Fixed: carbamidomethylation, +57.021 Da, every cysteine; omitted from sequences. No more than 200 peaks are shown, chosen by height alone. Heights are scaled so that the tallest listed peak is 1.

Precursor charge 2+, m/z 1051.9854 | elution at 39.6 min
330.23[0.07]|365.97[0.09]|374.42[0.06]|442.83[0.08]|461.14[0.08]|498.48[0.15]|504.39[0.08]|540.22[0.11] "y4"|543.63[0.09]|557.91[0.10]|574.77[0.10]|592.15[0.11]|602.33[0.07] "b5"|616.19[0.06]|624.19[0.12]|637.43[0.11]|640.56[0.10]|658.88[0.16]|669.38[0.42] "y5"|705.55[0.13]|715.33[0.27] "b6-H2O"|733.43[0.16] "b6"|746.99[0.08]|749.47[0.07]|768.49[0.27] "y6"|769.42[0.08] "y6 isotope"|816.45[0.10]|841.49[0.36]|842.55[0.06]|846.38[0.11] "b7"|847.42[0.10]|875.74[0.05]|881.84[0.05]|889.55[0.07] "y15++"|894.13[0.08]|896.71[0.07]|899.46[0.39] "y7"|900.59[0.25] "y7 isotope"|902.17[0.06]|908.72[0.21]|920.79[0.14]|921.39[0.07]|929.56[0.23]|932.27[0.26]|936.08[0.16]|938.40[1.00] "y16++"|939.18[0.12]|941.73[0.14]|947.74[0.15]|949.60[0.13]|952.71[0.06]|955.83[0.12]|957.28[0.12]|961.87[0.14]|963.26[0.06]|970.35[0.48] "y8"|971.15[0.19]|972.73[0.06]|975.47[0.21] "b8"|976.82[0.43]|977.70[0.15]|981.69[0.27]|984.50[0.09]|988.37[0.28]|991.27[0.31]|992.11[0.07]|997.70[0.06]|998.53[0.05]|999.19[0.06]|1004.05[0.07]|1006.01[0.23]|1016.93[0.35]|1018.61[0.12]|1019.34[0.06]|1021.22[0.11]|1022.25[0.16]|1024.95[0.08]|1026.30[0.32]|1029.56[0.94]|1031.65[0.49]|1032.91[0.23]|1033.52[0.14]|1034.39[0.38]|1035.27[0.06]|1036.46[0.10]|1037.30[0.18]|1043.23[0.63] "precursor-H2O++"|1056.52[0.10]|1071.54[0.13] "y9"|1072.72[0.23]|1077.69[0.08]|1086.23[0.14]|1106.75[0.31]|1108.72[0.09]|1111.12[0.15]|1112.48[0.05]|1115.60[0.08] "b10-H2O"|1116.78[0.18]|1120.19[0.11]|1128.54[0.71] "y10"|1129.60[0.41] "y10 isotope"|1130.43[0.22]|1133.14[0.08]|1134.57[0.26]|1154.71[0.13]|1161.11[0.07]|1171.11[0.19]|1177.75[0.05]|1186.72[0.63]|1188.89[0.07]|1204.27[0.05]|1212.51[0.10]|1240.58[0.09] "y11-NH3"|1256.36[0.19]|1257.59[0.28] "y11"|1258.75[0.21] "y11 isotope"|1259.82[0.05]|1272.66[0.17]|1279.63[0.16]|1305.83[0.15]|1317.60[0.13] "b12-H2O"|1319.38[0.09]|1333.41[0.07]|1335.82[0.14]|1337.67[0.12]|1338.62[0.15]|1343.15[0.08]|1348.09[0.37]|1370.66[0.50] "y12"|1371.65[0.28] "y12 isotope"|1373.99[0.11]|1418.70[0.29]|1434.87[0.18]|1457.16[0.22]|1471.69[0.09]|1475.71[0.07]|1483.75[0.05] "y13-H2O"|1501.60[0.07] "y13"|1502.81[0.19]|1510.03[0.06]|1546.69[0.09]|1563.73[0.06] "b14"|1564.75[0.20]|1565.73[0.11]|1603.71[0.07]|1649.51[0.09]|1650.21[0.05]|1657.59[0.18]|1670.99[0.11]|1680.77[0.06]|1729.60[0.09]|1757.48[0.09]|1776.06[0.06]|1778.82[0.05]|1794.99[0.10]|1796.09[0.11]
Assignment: DLPEFMIEGTAMVEETYK
How sure: secure, 99%
Other contenders: none found
PTMs: none
Elemental formula: C93H143N19O32S2
Mass error: -1.2 ppm
Share of listed intensity explained: 29%
Cleavages seen: 12 of 17
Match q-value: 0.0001
Observed mass: 2101.956 Da
Order not shown by the fragments: D1-L2, E4-F5, E15-K18

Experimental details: The sample derives from Eubacterium limosum. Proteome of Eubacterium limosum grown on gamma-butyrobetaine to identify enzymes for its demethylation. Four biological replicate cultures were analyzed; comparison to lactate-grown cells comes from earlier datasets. Sample conditions: strain: ATCC 8486; genome: CP019962.1; material: cells; treatment: gamma-butyrobetaine as growth substrate; dose: 50 mM; medium: defined anaerobic low salt medium. The digest was prepared with trypsin. Instrument | Orbitrap Fusion. The fragment scans are low resolution (about ±0.5 m/z).